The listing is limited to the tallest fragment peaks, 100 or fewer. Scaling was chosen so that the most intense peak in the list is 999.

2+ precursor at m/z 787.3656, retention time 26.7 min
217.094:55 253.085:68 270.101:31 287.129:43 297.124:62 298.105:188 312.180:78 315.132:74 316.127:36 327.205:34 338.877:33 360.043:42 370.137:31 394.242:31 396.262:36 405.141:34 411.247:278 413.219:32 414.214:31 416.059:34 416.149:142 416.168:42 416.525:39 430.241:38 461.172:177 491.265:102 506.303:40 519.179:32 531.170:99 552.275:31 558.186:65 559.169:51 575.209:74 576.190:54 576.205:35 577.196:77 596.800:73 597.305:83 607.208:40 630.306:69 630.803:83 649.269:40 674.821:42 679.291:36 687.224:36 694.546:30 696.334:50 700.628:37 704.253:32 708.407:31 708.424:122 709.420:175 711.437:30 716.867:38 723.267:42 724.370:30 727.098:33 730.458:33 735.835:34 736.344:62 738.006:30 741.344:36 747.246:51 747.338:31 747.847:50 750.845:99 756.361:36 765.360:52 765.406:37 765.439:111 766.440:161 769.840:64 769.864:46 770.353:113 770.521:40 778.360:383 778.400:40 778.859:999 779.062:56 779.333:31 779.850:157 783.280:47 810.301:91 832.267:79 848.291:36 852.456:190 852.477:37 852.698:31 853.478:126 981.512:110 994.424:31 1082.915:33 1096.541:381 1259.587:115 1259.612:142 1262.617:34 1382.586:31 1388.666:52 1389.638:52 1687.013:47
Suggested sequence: QE[Carbamidomethyl]YDESGPSIVHR
Est. probability: 0.45
Not ruled out: [Carbamidomethyl]-QEYDESGPSIVHR, probability 0.25; something unlisted, probability 0.30
The doubt is over which residue is modified.
Peak assignments under the best match:
- b2-H2O, 297.124
- b2-NH3, 298.105
- y2, 312.180
- b2, 315.132
- y3, 411.247
- b3-NH3, 461.172
- y9 2+, 491.265
- b4-H2O, 575.209
- b4-NH3, 576.190
- y11 2+, 630.306
- y11 2+ 13C, 630.803
- b5-H2O, 704.253
- y6, 708.407
- y7, 765.439
- p-H2O 2+, 778.360
- p-NH3 2+, 778.859
- y8, 852.477
- y9, 981.512
- y10, 1096.541
- y11, 1259.612
- b12-NH3, 1382.586

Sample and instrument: Biological source: Homo sapiens. FreeStyle 293-F lysates; anti-FLAG (or streptavidin) enrichment on AssayMap Bravo; reduction, alkylation, trypsin/Lys-C digest; nanoElute C18 80 min gradient on timsTOF Pro, DDA-PASEF and DIA-PASEF; Mascot search and Skyline quantification. Experimental condition: strain: FreeStyle 293-F; material: cells; treatment: glucagon (1-29); dose: 1 µM; time: 10 min. Cleavage enzyme: trypsin.